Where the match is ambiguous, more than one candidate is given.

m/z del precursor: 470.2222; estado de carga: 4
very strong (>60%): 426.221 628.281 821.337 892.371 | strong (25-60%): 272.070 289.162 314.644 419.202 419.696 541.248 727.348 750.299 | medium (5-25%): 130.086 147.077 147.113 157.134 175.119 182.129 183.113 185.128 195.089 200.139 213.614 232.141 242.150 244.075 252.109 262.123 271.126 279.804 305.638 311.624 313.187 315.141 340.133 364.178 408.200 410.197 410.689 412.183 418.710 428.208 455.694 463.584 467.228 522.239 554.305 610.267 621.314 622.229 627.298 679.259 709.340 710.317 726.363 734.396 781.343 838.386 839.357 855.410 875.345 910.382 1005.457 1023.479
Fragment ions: 175.119 (y1 +R), 232.141 (y2 +G), 289.162 (y3 +G), 426.221 (y4 +H), 213.614 (y4++), 541.248 (y5 +N(+0.98)), 271.126 (y5++), 628.281 (y6 +S), 314.644 (y6++), 727.348 (y7 +V), 364.178 (y7++), 855.410 (y8 +Q), 428.208 (y8++), 910.382 (b9), 455.694 (b9++), 610.267 (y6-H2O), 305.638 (y6-H2O++), 709.340 (y7-H2O), 710.317 (y7-NH3), 838.386 (y8-NH3), 419.202 (y8-H2O++), 419.696 (y8-NH3++), 272.070 (b2-H2O), 311.624 (b5-H2O++), 679.259 (b6-H2O), 340.133 (b6-H2O++), 750.299 (b7-H2O), 821.337 (b8-H2O), 892.371 (b9-H2O), 1005.457 (b10-H2O), 157.134 (AI-CO internal), 185.128 (AI internal), 195.089 (HG internal), 242.150 (IQ internal), 252.109 (NH internal), 313.187 (AIQ internal), 408.200 (VNHG internal), 315.141 (y6++ isotope)
Call: EC(+57.02)VNHGAAAIQVSN(+0.98)HGGR
How sure: 0.99
Elemental formula: C75H120N28O27S
Precursor mass error: -0.1 ppm
Share of listed intensity explained: 77%
Cleavages seen: 9 of 17
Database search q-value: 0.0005
Protein's organism: Photorhabdus laumondii

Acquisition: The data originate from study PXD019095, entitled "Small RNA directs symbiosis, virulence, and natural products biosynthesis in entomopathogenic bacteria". Origin (species): Photorhabdus laumondii. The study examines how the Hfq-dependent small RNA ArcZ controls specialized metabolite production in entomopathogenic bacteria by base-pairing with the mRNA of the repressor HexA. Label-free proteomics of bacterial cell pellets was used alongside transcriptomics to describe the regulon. Proteolysis: trypsin. Instrument = Q Exactive.